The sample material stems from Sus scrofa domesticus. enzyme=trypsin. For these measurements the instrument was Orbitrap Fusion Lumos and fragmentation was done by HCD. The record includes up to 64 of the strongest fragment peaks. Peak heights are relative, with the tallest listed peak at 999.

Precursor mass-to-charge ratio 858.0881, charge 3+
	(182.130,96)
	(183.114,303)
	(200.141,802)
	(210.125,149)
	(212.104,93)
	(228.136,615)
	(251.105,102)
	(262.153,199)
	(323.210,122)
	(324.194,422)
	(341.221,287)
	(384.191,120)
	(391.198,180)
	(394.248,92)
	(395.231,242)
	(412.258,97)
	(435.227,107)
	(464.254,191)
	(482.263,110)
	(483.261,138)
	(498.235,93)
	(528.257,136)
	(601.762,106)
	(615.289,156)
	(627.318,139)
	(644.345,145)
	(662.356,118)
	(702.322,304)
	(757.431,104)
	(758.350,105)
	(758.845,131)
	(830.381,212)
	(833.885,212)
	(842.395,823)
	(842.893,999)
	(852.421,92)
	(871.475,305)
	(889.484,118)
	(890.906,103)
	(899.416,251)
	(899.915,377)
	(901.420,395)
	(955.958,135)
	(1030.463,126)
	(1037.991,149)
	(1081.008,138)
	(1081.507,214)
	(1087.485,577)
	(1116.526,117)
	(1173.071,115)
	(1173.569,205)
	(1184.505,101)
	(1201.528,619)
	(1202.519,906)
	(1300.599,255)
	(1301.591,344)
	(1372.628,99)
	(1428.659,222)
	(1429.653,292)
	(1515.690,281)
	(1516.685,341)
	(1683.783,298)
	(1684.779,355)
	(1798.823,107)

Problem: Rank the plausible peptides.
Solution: QVLASYINPASGAVNGEAQSSHESR (confidence 99%)

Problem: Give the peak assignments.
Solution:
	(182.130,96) [none]
	(183.114,303) [none]
	(200.141,802) [a2]
	(210.125,149) [b2-H2O]
	(212.104,93) [internal NP]
	(228.136,615) [b2]
	(251.105,102) [internal SY]
	(262.153,199) [y2]
	(323.210,122) [b3-H2O]
	(324.194,422) [b3-NH3]
	(341.221,287) [b3]
	(384.191,120) [internal PASGA]
	(391.198,180) [y3]
	(394.248,92) [b4-H2O]
	(395.231,242) [b4-NH3]
	(412.258,97) [b4]
	(435.227,107) [internal LASY]
	(464.254,191) [none]
	(482.263,110) [b5-NH3]
	(483.261,138) [internal PASGAV]
	(498.235,93) [none]
	(528.257,136) [y4]
	(601.762,106) [none]
	(615.289,156) [y5]
	(627.318,139) [none]
	(644.345,145) [b6-H2O]
	(662.356,118) [b6]
	(702.322,304) [y6]
	(757.431,104) [b7-H2O]
	(758.350,105) [y15 2+]
	(758.845,131) [y15 2+ iso1]
	(830.381,212) [y7]
	(833.885,212) [y17-NH3 2+]
	(842.395,823) [y17 2+]
	(842.893,999) [y17 2+ iso1]
	(852.421,92) [prec-NH3 3+]
	(871.475,305) [b8-H2O]
	(889.484,118) [b8]
	(890.906,103) [y18-NH3 2+]
	(899.416,251) [y18 2+]
	(899.915,377) [y18 2+ iso1]
	(901.420,395) [y8]
	(955.958,135) [y19 2+]
	(1030.463,126) [y9]
	(1037.991,149) [none]
	(1081.008,138) [y21 2+]
	(1081.507,214) [y21 2+ iso1]
	(1087.485,577) [y10]
	(1116.526,117) [y22 2+]
	(1173.071,115) [y23 2+]
	(1173.569,205) [y23 2+ iso1]
	(1184.505,101) [y11-NH3]
	(1201.528,619) [y11]
	(1202.519,906) [none]
	(1300.599,255) [y12]
	(1301.591,344) [y12 iso1]
	(1372.628,99) [none]
	(1428.659,222) [y14]
	(1429.653,292) [y14 iso1]
	(1515.690,281) [y15]
	(1516.685,341) [y15 iso1]
	(1683.783,298) [y17]
	(1684.779,355) [y17 iso1]
	(1798.823,107) [none]